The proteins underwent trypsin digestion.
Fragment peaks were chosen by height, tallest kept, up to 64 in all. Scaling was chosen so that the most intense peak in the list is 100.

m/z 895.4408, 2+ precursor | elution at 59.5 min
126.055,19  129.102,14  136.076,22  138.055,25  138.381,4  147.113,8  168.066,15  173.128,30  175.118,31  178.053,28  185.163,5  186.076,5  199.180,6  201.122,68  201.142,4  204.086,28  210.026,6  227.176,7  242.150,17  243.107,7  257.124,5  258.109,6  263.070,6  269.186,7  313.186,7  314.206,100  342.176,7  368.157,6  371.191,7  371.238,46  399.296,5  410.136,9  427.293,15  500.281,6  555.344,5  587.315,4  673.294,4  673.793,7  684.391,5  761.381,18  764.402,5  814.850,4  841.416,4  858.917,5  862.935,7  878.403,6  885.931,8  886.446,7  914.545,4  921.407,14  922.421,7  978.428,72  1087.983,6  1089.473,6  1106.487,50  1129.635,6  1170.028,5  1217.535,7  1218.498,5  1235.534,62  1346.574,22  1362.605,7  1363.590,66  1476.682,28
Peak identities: 173.128 a2, 175.118 y1, 199.180 int(LI-CO), 201.122 b2, 227.176 int(LI), 242.150 int(IQ), 258.109 int(QQ[+0.9840]), 314.206 b3, 371.191 int(IQQ[+0.9840]), 371.238 y3, 399.296 a4, 427.293 b4, 500.281 y4, 555.344 b5, 587.315 y5, 673.294 y12-H2O(2+), 673.793 y12-NH3(2+), 684.391 b6, 761.381 y7, 886.446 prec-H2O(2+), 921.407 y8, 978.428 y9, 1089.473 y10-NH3, 1106.487 y10, 1217.535 y11-H2O, 1218.498 y11-NH3, 1235.534 y11, 1346.574 y12-NH3, 1363.590 y12, 1476.682 y13
Call: SLIIQQ[+0.9840]QGC[+57.0215]SSSEPVR
Assignment confidence: 0.99
Modifications: deamidation on Q6 and carbamidomethylation on C9
Chemical formula: C73H124N22O28S
Calculated mass: 1788.8676 Da
Precursor error: -0.3 ppm
Backbone bonds with an ion: 12 of 15
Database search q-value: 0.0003
Protein match: Mucin-5AC (MUC5AC, P98088)
Residues: 5538-5553
Observed mass: 1788.867 Da
Order not fixed by the main ion series: S1-L2, P14-V15